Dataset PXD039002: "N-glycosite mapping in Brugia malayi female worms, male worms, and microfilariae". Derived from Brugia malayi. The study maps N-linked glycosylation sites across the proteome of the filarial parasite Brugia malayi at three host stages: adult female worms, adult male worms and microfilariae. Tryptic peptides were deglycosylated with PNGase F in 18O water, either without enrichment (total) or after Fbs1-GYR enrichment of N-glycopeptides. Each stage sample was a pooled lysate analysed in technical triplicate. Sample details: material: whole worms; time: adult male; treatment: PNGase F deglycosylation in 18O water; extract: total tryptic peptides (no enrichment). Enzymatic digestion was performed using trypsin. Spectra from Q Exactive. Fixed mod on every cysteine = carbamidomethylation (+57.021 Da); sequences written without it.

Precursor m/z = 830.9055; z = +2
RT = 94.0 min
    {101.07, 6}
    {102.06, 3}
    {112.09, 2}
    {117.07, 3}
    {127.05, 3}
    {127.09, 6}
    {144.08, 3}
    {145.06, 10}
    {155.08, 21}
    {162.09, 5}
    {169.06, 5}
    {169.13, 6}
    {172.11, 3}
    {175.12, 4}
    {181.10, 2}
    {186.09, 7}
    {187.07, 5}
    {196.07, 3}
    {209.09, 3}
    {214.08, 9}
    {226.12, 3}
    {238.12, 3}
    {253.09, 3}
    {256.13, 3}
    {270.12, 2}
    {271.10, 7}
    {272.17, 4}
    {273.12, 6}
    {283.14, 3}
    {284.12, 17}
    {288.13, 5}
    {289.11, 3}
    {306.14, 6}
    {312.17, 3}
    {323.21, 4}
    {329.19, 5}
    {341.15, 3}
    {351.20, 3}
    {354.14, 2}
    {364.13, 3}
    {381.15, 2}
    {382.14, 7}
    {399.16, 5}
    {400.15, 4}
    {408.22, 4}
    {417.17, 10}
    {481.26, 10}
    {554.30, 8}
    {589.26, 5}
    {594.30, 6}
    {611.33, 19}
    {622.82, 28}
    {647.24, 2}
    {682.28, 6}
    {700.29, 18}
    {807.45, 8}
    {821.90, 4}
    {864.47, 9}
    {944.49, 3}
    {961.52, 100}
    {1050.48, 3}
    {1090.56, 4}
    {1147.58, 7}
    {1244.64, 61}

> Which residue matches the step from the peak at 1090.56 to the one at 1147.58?
Taking the difference yields 57.02, in agreement with glycine (G), residue mass 57.02.

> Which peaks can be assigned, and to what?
{"y1": 175.12, "y2": 272.17, "y3": 329.19, "y5": 554.30, "y6": 611.33, "y8": 807.45, "y9": 864.47, "y10": 961.52, "y10++": 481.26, "y11": 1090.56, "y12": 1147.58, "y13": 1244.64, "y13++": 622.82, "b2": 145.06, "b4": 289.11, "b5": 417.17, "b8": 700.29, "b12": 1050.48, "y3-NH3": 312.17, "y6-NH3": 594.30, "y10-NH3": 944.49, "b2-H2O": 127.05, "b3-H2O": 214.08, "b4-H2O": 271.10, "b5-H2O": 399.16, "b5-NH3": 400.15, "b8-H2O": 682.28, "a2": 117.07, "precursor-H2O++": 821.90, "internal PG-CO": 127.09, "internal PG": 155.08, "internal GE-H2O": 169.06, "internal GQ": 186.09, "internal GE": 187.07, "internal QP": 226.12, "internal SGQ": 273.12, "internal GQP": 283.14, "internal PGE": 284.12, "internal GEPG": 341.15, "internal PGPV": 351.20, "internal PGPVG": 408.22, "immonium Q": 101.07, "immonium E": 102.06, "immonium R-NH3": 112.09}

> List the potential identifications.
GSSGQPGEPGPVGPQGPR 99%

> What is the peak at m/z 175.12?
At m/z 175.12 the ion is y1, which denotes the last residue (R), charge 1+.

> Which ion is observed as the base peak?
At m/z 961.52 the ion is y10, which denotes the last 10 residues (PGPVGPQGPR), charge 1+.